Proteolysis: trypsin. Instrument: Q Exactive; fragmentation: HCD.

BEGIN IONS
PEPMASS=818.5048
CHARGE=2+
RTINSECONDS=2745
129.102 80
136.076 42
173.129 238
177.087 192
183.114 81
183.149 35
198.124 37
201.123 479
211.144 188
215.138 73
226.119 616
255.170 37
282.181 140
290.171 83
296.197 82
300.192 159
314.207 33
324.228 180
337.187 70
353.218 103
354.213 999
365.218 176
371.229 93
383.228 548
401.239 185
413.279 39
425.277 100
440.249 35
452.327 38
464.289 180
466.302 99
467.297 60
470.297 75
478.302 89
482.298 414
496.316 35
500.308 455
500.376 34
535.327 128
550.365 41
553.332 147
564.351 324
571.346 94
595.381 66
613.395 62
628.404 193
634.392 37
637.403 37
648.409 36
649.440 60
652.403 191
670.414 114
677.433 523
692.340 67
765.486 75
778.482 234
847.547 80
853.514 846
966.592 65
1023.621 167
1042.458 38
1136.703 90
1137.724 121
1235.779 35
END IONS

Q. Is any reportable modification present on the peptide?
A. The answer is no.

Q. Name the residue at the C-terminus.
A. Glycine (G).

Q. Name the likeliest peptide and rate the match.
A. SLVTVLGIPQKPIITG
Confidence in the match: 99%
Competing matches: none

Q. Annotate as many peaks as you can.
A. {"173.13": "a2", "177.09": "y2", "183.11": "b2-H2O", "183.15": "int. IP-CO", "198.12": "int. PQ-CO", "201.12": "b2", "211.14": "int. IP", "215.14": "int. IT", "226.12": "int. PQ", "282.18": "b3-H2O", "290.17": "y3", "296.20": "int. LVT-H2O", "300.19": "b3", "314.21": "int. LVT", "324.23": "int. PII", "354.21": "int. PQK", "371.23": "int. TVLG", "383.23": "b4-H2O", "401.24": "b4", "413.28": "int. LVTV", "425.28": "int. PIIT", "452.33": "int. KPII", "467.30": "int. IPQK", "482.30": "b5-H2O", "500.31": "b5", "564.35": "int. PQKPI", "595.38": "b6-H2O", "613.40": "b6", "628.40": "y6", "652.40": "b7-H2O", "670.41": "b7", "677.43": "int. PQKPII", "765.49": "b8-H2O", "853.51": "y8", "966.59": "y9", "1023.62": "y10", "1136.70": "b11", "1235.78": "y12"}

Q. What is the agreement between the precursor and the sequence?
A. Expected m/z 818.5058; deviation -1.3 ppm.